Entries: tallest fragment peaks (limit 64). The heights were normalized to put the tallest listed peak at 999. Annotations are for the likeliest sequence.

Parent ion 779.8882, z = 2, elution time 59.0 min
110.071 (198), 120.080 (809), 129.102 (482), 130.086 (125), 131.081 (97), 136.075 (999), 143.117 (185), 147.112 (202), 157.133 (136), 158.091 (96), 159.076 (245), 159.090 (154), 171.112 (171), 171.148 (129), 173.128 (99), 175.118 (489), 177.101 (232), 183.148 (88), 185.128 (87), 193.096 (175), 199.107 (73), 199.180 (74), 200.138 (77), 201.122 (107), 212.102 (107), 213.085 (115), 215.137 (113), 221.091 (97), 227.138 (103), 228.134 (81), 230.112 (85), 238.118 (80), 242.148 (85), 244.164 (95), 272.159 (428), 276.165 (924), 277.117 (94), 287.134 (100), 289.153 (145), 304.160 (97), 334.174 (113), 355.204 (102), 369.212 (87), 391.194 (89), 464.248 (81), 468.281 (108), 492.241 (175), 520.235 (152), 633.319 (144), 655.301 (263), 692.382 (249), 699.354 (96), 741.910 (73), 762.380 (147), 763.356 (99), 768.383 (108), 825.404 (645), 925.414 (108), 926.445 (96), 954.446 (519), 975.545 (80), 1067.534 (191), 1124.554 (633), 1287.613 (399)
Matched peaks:
mz,ion
175.118,y1 +R
276.165,y2 +T
391.194,y3 +D
655.301,y5 +YT
768.383,y6 +L
825.404,y7 +G
954.446,y8 +E
1124.554,y10 +GL
1287.613,y11 +Y
159.076,b2 +TG
272.159,b3 +I
492.241,b5 +YG
1067.534,b10
158.091,y1-NH3
131.081,a2
244.164,a3
464.248,a5
143.117,int GI-CO
171.112,int GI
193.096,int YG-CO
221.091,int YG
334.174,int GIY
136.075,immonium Y
Candidates:
* TGIYGLEGLYTDTR (confidence 0.99)
PTMs: none | Elemental formula: C69H107N17O24 | Share of listed intensity explained: 55% | Backbone bonds with an ion: 12 of 13 | Species: Phaeodactylum tricornutum | Observed mass: 1557.762 Da

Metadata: The biological source of the sample is Phaeodactylum tricornutum. Proteolytic enzyme: trypsin. The mass spectrometer was Q Exactive Plus.